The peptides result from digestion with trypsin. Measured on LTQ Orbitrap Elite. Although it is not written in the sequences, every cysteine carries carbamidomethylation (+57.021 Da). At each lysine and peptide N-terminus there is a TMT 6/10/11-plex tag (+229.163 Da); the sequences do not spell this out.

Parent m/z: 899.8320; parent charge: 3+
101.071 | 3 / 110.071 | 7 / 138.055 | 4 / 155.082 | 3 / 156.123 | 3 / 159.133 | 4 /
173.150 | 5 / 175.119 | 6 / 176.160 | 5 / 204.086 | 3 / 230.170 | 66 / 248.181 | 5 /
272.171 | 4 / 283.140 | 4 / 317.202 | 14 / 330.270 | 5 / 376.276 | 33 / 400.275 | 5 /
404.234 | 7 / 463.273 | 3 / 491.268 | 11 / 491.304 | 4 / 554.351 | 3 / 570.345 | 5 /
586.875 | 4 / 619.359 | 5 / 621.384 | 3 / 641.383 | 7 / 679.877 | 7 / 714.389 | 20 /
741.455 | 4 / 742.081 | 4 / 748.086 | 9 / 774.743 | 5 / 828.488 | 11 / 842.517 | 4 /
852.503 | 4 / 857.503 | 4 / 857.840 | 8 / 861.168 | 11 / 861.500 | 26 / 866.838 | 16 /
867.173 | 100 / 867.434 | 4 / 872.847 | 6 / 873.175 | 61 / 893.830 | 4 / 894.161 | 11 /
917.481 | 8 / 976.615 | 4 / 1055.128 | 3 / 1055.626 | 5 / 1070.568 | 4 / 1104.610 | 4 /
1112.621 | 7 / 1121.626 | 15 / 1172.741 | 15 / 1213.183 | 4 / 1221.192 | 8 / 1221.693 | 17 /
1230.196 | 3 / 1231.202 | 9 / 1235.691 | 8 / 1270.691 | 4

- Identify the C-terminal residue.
  Lysine [K].

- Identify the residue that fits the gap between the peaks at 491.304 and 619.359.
  Delta = 128.055; match: glutamine (Q) (residue mass 128.059).

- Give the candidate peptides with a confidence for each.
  {"SSSPVTELTARS[Phospho]PVKQDK": "99%"}

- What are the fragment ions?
  376.276 = y_1 | 491.304 = y_2 | 619.359 = y_3 | 976.615 = y_4 | 1172.741 = y_6 | 586.875 = y_6++ | 317.202 = b_1 | 404.234 = b_2 | 491.268 = b_3 | 917.481 = b_7 | 679.877 = b_11++ | 621.384 = y_7-H3PO4++ | 714.389 = b_12-H3PO4++ | 1112.621 = b_17-H3PO4++ | 463.273 = a_3 | 867.173 = prec-H3PO4+++ | 893.830 = prec-H2O+++ | 894.161 = prec-NH3+++ | 101.071 = imm. Q | 230.170 = whole tag

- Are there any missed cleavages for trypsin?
  2 skipped, after R11 and K15.

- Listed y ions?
  y1, y2, y3, y4 and y6.

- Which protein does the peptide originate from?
  Serine/arginine repetitive matrix 2 (Srrm2, A0A8I6A2Y2), residues 1068 to 1085.